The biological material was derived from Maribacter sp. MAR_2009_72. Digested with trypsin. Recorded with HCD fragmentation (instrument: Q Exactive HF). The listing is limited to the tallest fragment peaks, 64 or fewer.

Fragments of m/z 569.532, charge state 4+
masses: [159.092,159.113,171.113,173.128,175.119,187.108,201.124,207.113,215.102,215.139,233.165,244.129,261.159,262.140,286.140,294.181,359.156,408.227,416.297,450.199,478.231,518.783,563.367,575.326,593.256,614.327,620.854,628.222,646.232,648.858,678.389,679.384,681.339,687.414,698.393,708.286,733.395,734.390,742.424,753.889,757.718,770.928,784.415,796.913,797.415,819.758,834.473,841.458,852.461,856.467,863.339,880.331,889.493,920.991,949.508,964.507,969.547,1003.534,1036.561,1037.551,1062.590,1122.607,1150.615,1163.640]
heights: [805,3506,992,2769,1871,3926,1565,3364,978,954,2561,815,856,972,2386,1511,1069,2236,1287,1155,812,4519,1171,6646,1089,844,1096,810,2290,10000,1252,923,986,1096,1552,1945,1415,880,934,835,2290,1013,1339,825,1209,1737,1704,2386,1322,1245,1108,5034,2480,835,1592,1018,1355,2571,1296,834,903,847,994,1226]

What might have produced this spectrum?
AYKDDN(+0.98)GDVFLFRPLDNFK
P(correct): 0.99

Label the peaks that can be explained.
207.11 a2; 294.18 y2; 359.16 int KDD; 408.23 y3; 478.23 b4; 518.78 y8^2+; 575.33 y9^2+; 593.26 b5; 648.86 y10^2+; 698.39 y11^2+; 708.29 b6; 733.40 y6; 784.42 y13^2+; 880.33 b8; 889.49 y7; 1036.56 y8

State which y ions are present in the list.
y2, y3, y6, y7, y8, y9, y10, y11 and y13.

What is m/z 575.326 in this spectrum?
m/z 575.326 represents y9^2+, namely the last 9 residues (LFRPLDNFK), charge 2+.

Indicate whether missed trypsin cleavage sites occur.
1 in total, after K3.

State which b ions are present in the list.
b4, b5, b6 and b8.